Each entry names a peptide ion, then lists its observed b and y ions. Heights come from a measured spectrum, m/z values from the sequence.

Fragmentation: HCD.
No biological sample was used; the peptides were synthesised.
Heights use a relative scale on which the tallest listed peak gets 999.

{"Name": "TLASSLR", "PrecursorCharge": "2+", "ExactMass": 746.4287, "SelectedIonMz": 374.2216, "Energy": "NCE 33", "moz": [375.235, 175.119, 215.139, 288.203, 286.176], "i": [999, 749, 154, 84, 77], "label": ["y3+", "y1+", "b2+", "y2+", "b3+"]}

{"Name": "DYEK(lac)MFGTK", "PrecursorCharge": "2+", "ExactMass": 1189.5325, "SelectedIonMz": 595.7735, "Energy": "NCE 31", "moz": [147.113, 912.450, 452.250, 783.407, 305.182, 279.098, 583.291, 538.260, 408.140, 456.728, 248.160, 739.297], "i": [999, 359, 346, 245, 236, 181, 155, 133, 99, 72, 60, 9], "label": ["y1+", "y7+", "y4+", "y6+", "y3+", "b2+", "y5+", "y8++", "b3+", "y7++", "y2+", "b5+"]}

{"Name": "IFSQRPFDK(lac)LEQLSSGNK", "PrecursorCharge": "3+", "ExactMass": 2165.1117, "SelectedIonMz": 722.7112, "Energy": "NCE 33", "moz": [953.487, 953.489, 492.241, 1027.021, 862.427, 261.156, 261.160, 605.325, 405.209, 991.500, 1191.616, 733.384, 1175.627, 318.177, 596.311, 147.113, 975.511, 845.942, 632.352, 1534.775, 1304.700, 717.375, 909.971, 1561.801, 876.473, 1433.742, 1010.510, 588.317, 767.891, 781.404, 1290.654, 348.192, 438.740, 652.854, 837.946], "i": [999, 999, 474, 459, 344, 273, 273, 271, 236, 231, 229, 218, 184, 157, 140, 129, 99, 81, 78, 68, 63, 61, 54, 51, 45, 40, 30, 28, 28, 28, 27, 22, 17, 14, 13], "label": ["y16++", "b16++", "y5+", "y17++", "y8+", "y2+", "b2+", "y6+", "y4+", "b8+", "b9+", "y7+", "y10+", "y3+", "b9++", "y1+", "y9+", "y14++", "b5+", "y13+", "b10+", "b11++", "y15++", "b12+", "b7+", "b11+", "b17++", "y10++", "y13++", "b12++", "y11+", "b3+", "b7++", "b10++", "b13++"]}

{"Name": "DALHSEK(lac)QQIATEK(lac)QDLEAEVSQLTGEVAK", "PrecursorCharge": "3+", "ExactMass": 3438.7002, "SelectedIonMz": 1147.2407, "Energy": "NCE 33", "moz": [1109.522, 932.505, 1222.606, 853.405, 981.464, 1231.653, 604.330, 1031.573, 1293.643, 503.282, 218.150, 717.414, 1360.695, 1160.616, 653.289, 317.218, 437.214, 1523.734, 147.113, 1588.807, 845.473, 524.246, 491.235, 1473.780, 611.807, 446.261, 555.265, 1394.691, 1716.865, 187.071, 427.206, 1723.850, 300.155], "i": [999, 875, 871, 681, 639, 630, 570, 558, 503, 440, 388, 382, 376, 371, 341, 280, 269, 235, 228, 171, 162, 159, 141, 129, 110, 108, 103, 94, 86, 74, 71, 70, 48], "label": ["b9+", "y9+", "b10+", "b7+", "b8+", "y12+", "y6+", "y10+", "b11+", "y5+", "y2+", "y7+", "y13+", "y11+", "b6+", "y3+", "b4+", "b13+", "y1+", "y15+", "y8+", "b5+", "b8++", "y14+", "b10++", "y4+", "b9++", "b12+", "y16+", "b2+", "b7++", "b14+", "b3+"]}

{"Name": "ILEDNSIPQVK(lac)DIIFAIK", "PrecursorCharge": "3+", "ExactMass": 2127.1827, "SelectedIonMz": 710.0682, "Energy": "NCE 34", "moz": [1343.793, 672.400, 672.320, 1019.614, 478.302, 147.113, 1118.682, 819.497, 227.175, 591.386, 296.197, 331.234, 704.471], "i": [999, 923, 872, 869, 823, 820, 741, 716, 710, 464, 390, 373, 340], "label": ["y11+", "y11++", "b6+", "y8+", "y4+", "y1+", "y9+", "y7+", "b2+", "y5+", "y5++", "y3+", "y6+"]}

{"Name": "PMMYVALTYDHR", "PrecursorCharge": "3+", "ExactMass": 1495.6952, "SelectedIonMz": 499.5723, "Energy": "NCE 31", "moz": [175.119, 312.178, 523.204, 691.316, 590.268, 346.162, 804.400, 360.141, 622.273, 693.310, 875.437, 402.704, 974.505, 156.593, 295.638, 700.328], "i": [999, 400, 172, 140, 90, 87, 67, 62, 51, 48, 44, 39, 38, 30, 22, 21], "label": ["y1+", "y2+", "b4+", "y5+", "y4+", "y5++", "y6+", "b3+", "b5+", "b6+", "y7+", "y6++", "y8+", "y2++", "y4++", "y11++"]}

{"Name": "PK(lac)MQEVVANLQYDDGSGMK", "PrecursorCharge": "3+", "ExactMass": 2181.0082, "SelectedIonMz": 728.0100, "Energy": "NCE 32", "moz": [785.386, 686.318, 872.345, 442.731, 393.197, 1000.404, 479.228, 884.455, 709.282, 429.217, 591.813, 1069.535, 335.175, 147.113, 298.176, 1113.488, 594.255, 557.275, 478.250, 278.153, 955.492, 1227.531, 343.663, 1298.568, 1397.637, 500.706, 215.112, 422.207, 535.271], "i": [999, 968, 908, 657, 518, 496, 455, 424, 414, 373, 359, 287, 265, 261, 249, 243, 232, 230, 188, 149, 143, 126, 122, 109, 66, 58, 34, 28, 13], "label": ["b6+", "b5+", "y8+", "b7++", "b6++", "y9+", "y5+", "b7+", "y7+", "b3+", "b10++", "b9+", "y3+", "y1+", "b2+", "y10+", "y6+", "b4+", "b8++", "y2+", "b8+", "y11+", "b5++", "y12+", "y13+", "y9++", "b3++", "y4+", "b9++"]}

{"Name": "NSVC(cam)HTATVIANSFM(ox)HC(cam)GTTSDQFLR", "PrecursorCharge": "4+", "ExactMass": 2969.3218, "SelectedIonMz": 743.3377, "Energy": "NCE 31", "moz": [175.119, 751.856, 1002.430, 563.330, 1024.506, 678.357, 765.389, 288.203, 202.082, 866.437, 301.151, 485.724, 435.271, 383.198, 539.238, 923.756, 893.904, 577.785, 678.322, 484.246, 441.203, 592.772, 1268.605, 542.266, 1083.525, 568.249], "i": [999, 872, 774, 514, 496, 429, 339, 290, 273, 272, 208, 208, 198, 174, 173, 134, 131, 125, 109, 79, 40, 39, 34, 30, 29, 24], "label": ["y1+", "b14++", "b18++", "y4+", "y9+", "y5+", "y6+", "y2+", "b2+", "y7+", "b3+", "b9++", "y3+", "y6++", "y13+++", "y24+++", "b16++", "b11++", "b13++", "y8++", "y11+++", "y10++", "b12+", "b10++", "b10+", "y14+++"]}

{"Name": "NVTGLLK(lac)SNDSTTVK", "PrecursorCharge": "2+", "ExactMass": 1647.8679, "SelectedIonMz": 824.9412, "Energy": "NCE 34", "moz": [851.411, 1051.527, 1164.611, 214.119, 1435.764, 1334.716, 535.309, 147.113, 764.378, 485.272, 315.166, 526.267, 1277.695, 372.188, 347.229, 448.277, 650.336, 598.356, 246.181, 639.351], "i": [999, 968, 729, 665, 382, 341, 266, 227, 180, 160, 158, 141, 127, 127, 105, 98, 92, 57, 55, 53], "label": ["y8+", "y9+", "y10+", "b2+", "y13+", "y12+", "y5+", "y1+", "y7+", "b5+", "b3+", "y9++", "y11+", "b4+", "y3+", "y4+", "y6+", "b6+", "y2+", "y11++"]}

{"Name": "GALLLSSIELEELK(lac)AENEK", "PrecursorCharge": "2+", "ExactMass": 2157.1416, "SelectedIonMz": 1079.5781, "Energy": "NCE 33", "moz": [242.150, 590.278, 355.234, 1403.690, 790.394, 390.198, 1032.521, 147.113, 276.155, 1274.647, 1516.774, 1161.563, 468.318], "i": [999, 507, 408, 343, 323, 310, 217, 217, 213, 194, 146, 140, 123], "label": ["b3+", "y5+", "b4+", "y11+", "y6+", "y3+", "y8+", "y1+", "y2+", "y10+", "y12+", "y9+", "b5+"]}